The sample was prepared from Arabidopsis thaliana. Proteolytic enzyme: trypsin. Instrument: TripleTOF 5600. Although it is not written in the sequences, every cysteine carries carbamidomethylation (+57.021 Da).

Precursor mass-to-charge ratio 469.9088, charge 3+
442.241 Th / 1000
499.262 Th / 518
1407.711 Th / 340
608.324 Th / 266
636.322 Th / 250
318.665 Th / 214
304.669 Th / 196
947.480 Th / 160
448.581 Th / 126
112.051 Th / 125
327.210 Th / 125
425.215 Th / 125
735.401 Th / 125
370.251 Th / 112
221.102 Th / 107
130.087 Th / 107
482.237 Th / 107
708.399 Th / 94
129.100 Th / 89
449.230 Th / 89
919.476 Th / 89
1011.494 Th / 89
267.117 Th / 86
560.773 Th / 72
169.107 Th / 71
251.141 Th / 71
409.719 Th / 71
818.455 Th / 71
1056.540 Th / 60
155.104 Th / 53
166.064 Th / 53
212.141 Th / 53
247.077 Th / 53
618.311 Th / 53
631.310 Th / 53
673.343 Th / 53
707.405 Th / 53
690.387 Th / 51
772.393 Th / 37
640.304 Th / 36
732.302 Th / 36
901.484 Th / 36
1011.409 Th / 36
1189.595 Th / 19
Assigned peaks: y5 at 673.343, b3 at 327.210, b4 at 442.241, b5 at 499.262, b6 at 636.322, b6++ at 318.665, b11++ at 631.310, y1-NH3 at 130.087, b3-H2O++ at 155.104, b4-NH3 at 425.215, b5-NH3 at 482.237, b6-H2O at 618.311, a6 at 608.324, parent-CH4SO+++ at 448.581, parent at 1407.711
Possible peptides:
- RGLDGHVM[Oxidation]EHLK: very high, 99%
Modifications: oxidation on M8
Calculated mass: 1406.7089 Da
Intensity explained: 60%
Bond coverage: 6 of 11
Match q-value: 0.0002
Measured neutral mass: 1406.705 Da